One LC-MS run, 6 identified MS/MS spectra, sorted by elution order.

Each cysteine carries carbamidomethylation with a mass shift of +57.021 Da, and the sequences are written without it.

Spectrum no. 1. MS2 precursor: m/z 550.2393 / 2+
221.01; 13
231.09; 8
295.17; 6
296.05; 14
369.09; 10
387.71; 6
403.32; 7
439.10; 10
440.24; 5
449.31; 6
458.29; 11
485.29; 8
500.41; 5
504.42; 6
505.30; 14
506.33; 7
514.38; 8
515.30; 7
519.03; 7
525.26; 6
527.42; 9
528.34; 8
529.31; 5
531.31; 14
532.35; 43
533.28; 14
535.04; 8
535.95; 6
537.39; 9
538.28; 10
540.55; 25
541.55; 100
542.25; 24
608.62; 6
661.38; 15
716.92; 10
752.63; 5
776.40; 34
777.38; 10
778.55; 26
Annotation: y4 = 403.32, y5 = 532.35, y6 = 661.38, y7 = 776.40, b3 = 439.10, y5-H2O = 514.38, a2 = 296.05, precursor-H2O^2+ = 541.55, y5 13C = 533.28, y7 13C = 777.38
Proposed sequence: CYDEEAGKK (98%)

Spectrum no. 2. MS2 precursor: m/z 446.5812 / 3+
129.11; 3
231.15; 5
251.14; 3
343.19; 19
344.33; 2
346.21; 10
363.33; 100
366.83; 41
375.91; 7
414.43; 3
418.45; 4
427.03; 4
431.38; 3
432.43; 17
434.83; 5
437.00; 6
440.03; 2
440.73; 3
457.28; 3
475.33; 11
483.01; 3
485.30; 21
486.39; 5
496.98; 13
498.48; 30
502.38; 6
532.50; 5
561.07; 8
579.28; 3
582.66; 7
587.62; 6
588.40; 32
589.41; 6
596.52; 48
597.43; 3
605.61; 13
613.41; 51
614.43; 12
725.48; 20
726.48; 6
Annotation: y4 = 346.21, y5 = 475.33, y6 = 588.40, y7 = 725.48, y7^2+ = 363.33, y10^2+ = 498.48, b3 = 343.19, b5 = 485.30, b6 = 613.41, b7^2+ = 375.91, b8^2+ = 432.43, b9^2+ = 496.98, b10^2+ = 532.50, b11^2+ = 561.07, b12^2+ = 596.52, b7-H2O^2+ = 366.83, b5 13C = 486.39, y6 13C = 589.41, b6 13C = 614.43, y7 13C = 726.48
Proposed sequence: RADAAKHLEAGAK (99%)

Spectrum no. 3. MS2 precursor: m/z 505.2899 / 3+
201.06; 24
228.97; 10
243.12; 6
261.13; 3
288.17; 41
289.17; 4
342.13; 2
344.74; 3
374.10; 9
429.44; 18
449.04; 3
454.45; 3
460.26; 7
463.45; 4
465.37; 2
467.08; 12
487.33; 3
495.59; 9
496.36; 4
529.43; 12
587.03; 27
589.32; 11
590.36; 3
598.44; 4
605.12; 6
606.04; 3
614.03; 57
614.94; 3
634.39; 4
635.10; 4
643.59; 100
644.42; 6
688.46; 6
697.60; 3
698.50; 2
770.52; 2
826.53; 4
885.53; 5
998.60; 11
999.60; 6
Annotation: y2 = 288.17, y4 = 460.26, y5 = 589.32, y6 = 688.46, y6^2+ = 344.74, y8^2+ = 465.37, y9^2+ = 529.43, y10^2+ = 587.03, y11^2+ = 643.59, y11^3+ = 429.44, y12^3+ = 467.08, b3 = 342.13, b7 = 826.53, b8^2+ = 463.45, b11^2+ = 614.03, y11-H2O^2+ = 634.39, a2 = 201.06, b2 or b4^2+ = 228.97, y5 13C = 590.36
Proposed sequence: DIIDKLKVEGDLR (99%)

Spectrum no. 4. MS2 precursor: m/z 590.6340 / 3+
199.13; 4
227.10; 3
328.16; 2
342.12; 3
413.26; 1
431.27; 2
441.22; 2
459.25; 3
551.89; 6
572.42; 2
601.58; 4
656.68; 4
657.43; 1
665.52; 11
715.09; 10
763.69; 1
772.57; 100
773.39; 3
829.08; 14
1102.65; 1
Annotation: y8^2+ = 551.89, y9^2+ = 601.58, y10^2+ = 665.52, y11^2+ = 715.09, y12^2+ = 772.57, y13^2+ = 829.08, b2 = 227.10, b3 = 342.12, b4 = 441.22, a2 = 199.13
Proposed sequence: ILDVQVPEEEWEKR (90%)

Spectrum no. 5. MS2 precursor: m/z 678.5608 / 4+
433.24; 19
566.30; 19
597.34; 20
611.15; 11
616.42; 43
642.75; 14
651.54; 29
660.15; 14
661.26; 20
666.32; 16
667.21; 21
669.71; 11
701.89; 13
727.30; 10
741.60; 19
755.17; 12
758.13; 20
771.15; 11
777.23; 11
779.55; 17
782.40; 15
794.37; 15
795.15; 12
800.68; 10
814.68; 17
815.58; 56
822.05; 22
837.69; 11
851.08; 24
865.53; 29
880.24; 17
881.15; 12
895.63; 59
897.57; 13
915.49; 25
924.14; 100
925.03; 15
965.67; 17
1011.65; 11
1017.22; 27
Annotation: y6 = 782.40, y7 = 897.57, y8 = 1011.65, y12^2+ = 758.13, y13^2+ = 815.58, y14^2+ = 895.63, y15^2+ = 924.14, y15^3+ = 616.42, y16^2+ = 1017.22, b5 = 566.30, b7 = 865.53, b7^2+ = 433.24, b13^2+ = 794.37, b14^2+ = 851.08, b16^2+ = 965.67
Proposed sequence: HVISELWGCDFDKLNDMDFIEK (99%)

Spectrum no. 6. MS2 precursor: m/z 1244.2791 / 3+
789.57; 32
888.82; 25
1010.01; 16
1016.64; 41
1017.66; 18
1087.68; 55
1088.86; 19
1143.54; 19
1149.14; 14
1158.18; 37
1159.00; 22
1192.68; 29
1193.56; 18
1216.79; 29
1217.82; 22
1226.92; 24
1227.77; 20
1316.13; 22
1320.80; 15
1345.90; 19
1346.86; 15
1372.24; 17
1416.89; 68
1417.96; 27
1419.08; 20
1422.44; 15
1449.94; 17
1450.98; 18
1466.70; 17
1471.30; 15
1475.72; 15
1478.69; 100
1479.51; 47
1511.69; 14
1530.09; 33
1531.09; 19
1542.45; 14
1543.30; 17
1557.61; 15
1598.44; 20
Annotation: y7 = 789.57, y8 = 888.82, y10 = 1016.64, y11 = 1087.68, y12 = 1216.79, y13 = 1345.90, y14 = 1416.89, y15 = 1530.09, y28^2+ = 1449.94, y29^2+ = 1478.69, y30^2+ = 1542.45, b28^2+ = 1422.44, a13 = 1320.80, b22^2+ or y33^3+ = 1158.18, y10 13C = 1017.66, y11 13C = 1088.86, y12 13C = 1217.82, y13 13C = 1346.86, y14 13C = 1417.96, y15 13C = 1531.09
Proposed sequence: GMAEMQKGGVIMDVINAEQAKIAEEAGAVAVMALER (90%)

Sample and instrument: Source organism: Bacillus subtilis subsp. subtilis str. 168. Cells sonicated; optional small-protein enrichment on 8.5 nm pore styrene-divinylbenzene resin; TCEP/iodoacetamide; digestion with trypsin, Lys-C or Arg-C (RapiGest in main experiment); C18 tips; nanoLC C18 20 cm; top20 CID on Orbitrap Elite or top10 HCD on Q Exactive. The sample: strain: 168 trp+; material: cells (intracellular proteins); extract: Arg-C digest; method: LTQ Orbitrap Elite, CID. Proteins were proteolysed with trypsin. Dissociation method: CID. Fragment tolerance: 0.5 m/z.